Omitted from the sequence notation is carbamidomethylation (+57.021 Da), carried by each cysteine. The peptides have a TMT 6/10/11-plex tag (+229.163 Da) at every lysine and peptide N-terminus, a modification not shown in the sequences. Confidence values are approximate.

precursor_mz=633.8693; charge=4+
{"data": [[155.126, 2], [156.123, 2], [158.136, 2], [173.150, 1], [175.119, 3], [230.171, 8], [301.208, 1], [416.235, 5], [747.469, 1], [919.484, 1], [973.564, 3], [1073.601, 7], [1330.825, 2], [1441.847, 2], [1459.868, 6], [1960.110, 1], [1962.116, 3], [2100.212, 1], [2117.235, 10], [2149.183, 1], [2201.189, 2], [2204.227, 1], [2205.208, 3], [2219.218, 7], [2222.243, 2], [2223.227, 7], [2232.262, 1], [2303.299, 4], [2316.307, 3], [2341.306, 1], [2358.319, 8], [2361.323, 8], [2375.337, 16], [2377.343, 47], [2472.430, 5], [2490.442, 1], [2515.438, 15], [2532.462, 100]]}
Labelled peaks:
- 175.119: y1 +R
- 747.469: y4 +KSQ
- 973.564: y6 +PE
- 1330.825: y7 +K
- 1459.868: y8 +E
- 2117.235: y13
- 2232.262: y14 +D
- 301.208: b1 +A
- 416.235: b2 +D
- 1073.601: b7
- 1441.847: y8-H2O
- 2100.212: y13-NH3
- 2341.306: b14-NH3
- 2532.462: parent
- 230.171: intact tag
Call: ADGKAGDEKPEKSQR, probability 99%
PTMs: only the fixed ones | Chemical formula: C97[13C]16H190N26[15N]4O34 | Calculated monoisotopic mass: 2531.4479 Da | Precursor error: +0.1 ppm | Source protein: PEST proteolytic signal-containing nuclear protein (PCNP, Q8WW12) | Residues: 2-16 | Neutral mass: 2531.448 Da

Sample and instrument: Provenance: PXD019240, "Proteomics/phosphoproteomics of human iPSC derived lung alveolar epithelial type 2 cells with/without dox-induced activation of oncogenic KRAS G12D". The sample was obtained from Homo sapiens. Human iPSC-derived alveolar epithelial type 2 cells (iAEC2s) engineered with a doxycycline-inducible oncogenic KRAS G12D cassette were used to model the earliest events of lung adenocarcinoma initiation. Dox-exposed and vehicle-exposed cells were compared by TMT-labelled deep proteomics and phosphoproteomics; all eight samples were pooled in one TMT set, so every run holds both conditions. Experimental condition: strain: iPSC line with NKX2-1 GFP and SFTPC tdTomato reporters; material: iPSC-derived alveolar epithelial type 2 cells; genotype: doxycycline-inducible KRAS G12D in AAVS1; extract: whole proteome; tmt mix: doxycycline vs vehicle. Protease: trypsin. The instrument used was Q Exactive HF-X. Where isotope peaks gave a fragment's charge, it was converted to its singly charged m/z.